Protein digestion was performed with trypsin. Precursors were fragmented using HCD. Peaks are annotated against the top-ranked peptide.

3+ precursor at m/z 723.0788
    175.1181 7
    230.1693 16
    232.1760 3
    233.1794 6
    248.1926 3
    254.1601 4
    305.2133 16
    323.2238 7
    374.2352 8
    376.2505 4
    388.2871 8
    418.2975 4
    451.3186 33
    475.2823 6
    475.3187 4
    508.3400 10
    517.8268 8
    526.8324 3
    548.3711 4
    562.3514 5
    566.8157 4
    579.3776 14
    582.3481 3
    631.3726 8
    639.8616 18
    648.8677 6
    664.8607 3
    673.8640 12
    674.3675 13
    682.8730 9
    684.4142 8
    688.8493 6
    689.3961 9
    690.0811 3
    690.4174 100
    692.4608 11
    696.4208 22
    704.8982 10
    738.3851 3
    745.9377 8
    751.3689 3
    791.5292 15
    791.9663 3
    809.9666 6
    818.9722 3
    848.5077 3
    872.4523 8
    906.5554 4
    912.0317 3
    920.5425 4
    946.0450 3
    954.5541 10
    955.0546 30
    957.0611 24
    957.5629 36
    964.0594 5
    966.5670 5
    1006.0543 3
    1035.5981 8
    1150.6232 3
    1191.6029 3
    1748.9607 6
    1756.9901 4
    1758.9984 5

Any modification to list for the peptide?
Yes, the peptide carries a TMTpro tag on the N-terminus, phosphorylation on S1, a TMTpro tag on K3 and a TMTpro tag on K10.

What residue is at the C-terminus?
The residue is lysine (K).

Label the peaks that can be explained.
{"451.3186": "y1 +K[TMTpro]", "579.3776": "y2 +Q", "692.4608": "y3 +L", "791.5292": "y4 +V", "906.5554": "y5 +D", "1035.5981": "y6 +E", "1150.6232": "y7 +D", "791.9663": "y8 2+ +K[TMTpro]", "848.5077": "y9 2+ +L", "566.8157": "b4 2+", "688.8493": "b6 2+ +ED", "738.3851": "b7 2+ +V", "562.3514": "y2-NH3", "517.8268": "b4-H3PO4 2+", "582.3481": "b5-H3PO4 2+", "639.8616": "b6-H3PO4 2+", "689.3961": "b7-H3PO4 2+", "745.9377": "b8-H3PO4 2+", "809.9666": "b9-H3PO4 2+", "690.4174": "precursor-H3PO4 3+", "305.2133": "tag ion"}

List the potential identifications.
[TMTpro]-S[Phospho]LK[TMTpro]DEDVLQK[TMTpro] (99%)

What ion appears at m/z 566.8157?
The m/z 566.8157 peak is b4 2+, meaning the first 4 residues (SLKD), charge 2+.